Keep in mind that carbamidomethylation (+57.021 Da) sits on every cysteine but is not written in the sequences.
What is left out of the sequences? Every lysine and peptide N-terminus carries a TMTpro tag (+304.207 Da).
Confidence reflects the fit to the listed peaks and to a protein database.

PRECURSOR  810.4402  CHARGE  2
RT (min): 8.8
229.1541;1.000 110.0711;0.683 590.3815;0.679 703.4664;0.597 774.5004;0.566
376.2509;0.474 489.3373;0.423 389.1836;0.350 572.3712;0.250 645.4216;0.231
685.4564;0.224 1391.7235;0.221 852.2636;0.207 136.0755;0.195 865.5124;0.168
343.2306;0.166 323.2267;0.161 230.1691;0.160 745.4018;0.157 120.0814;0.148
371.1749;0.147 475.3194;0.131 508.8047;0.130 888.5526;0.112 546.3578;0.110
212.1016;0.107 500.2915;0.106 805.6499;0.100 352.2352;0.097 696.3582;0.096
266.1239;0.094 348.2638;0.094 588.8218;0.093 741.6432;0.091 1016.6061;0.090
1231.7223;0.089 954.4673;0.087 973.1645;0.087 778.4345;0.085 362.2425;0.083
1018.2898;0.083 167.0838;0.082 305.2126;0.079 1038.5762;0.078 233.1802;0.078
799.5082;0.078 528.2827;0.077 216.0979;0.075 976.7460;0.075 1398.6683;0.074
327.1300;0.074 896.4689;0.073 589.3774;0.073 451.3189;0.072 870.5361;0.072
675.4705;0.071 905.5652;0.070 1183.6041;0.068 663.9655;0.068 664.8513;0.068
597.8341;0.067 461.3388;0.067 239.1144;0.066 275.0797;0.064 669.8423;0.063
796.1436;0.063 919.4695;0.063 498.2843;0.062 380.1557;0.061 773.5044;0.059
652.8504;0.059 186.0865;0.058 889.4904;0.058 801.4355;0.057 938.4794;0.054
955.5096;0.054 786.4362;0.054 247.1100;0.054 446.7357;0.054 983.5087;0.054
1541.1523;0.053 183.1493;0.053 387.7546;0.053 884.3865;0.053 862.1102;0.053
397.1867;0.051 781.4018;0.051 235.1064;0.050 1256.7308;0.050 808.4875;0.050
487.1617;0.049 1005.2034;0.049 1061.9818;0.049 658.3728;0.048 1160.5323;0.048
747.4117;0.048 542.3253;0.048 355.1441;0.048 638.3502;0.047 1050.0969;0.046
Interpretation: AITIANQTNCPL
Estimated confidence: 0.99
Theoretical neutral mass: 1618.8673 Da; Mass error: -0.9 ppm; Explained intensity: 44%; Cleavages seen: 9 of 11; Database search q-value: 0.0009; Organism: Homo sapiens; Precursor neutral mass: 1618.866 Da; Peptide ends: one end was not made by the enzyme; Order taken from the database: T8-N9, P11-L12
Fragment matches: AN internal at 186.0865 | TN internal at 216.0979 | y2 at 229.1541 | NC internal at 275.0797 | cleaved tag at 305.2126 | y3-H2O at 371.1749 | b1 at 376.2509 | y3 at 389.1836 | a2 at 461.3388 | b2 at 489.3373 | b3-H2O at 572.3712 | b3 at 590.3815 | a4 at 675.4705 | b4-H2O at 685.4564 | b4 at 703.4664 | b5 at 774.5004 | p-H2O++ at 801.4355 | b6-H2O at 870.5361 | b6 at 888.5526 | b7 at 1016.6061 | b10 at 1391.7235

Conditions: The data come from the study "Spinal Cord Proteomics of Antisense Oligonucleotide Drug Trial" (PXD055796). Sampled organism(s): Homo sapiens. Sample details: run type: fraction series; material: spinal cord tissue; extract: high-pH reversed-phase peptide fraction; fraction: 86. The proteins underwent trypsin digestion. The measurements used Orbitrap Astral as the mass spectrometer and HCD for fragmentation.